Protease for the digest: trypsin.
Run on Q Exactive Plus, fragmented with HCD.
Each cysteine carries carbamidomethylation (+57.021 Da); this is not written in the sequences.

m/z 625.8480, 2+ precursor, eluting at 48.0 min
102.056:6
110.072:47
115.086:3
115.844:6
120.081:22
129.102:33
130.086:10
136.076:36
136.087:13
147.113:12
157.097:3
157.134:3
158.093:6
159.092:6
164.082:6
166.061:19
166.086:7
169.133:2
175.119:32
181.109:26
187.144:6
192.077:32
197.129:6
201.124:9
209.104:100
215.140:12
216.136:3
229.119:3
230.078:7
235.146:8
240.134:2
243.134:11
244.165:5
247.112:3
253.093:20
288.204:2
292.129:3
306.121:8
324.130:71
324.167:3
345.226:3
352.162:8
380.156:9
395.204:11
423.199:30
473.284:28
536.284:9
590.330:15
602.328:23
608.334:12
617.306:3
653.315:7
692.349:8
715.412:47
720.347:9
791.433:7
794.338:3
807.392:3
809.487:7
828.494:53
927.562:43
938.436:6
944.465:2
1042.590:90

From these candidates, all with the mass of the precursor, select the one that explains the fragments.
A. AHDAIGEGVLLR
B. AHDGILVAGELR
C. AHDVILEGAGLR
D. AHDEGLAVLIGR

C (AHDVILEGAGLR).

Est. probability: 99%
Marked peaks: {"immonium E": 102.056, "immonium H": 110.072, "y1-NH3": 158.093, "y1": 175.119, "a2": 181.109, "b2": 209.104, "internal LE-CO": 215.140, "internal LE": 243.134, "internal HD": 253.093, "y2": 288.204, "b3-H2O": 306.121, "b3": 324.130, "y3": 345.226, "internal HDV": 352.162, "a4": 395.204, "b4": 423.199, "y5": 473.284, "b5": 536.284, "y11^2": 590.330, "y6": 602.328, "y7": 715.412, "y8": 828.494, "y9": 927.562, "y10": 1042.590}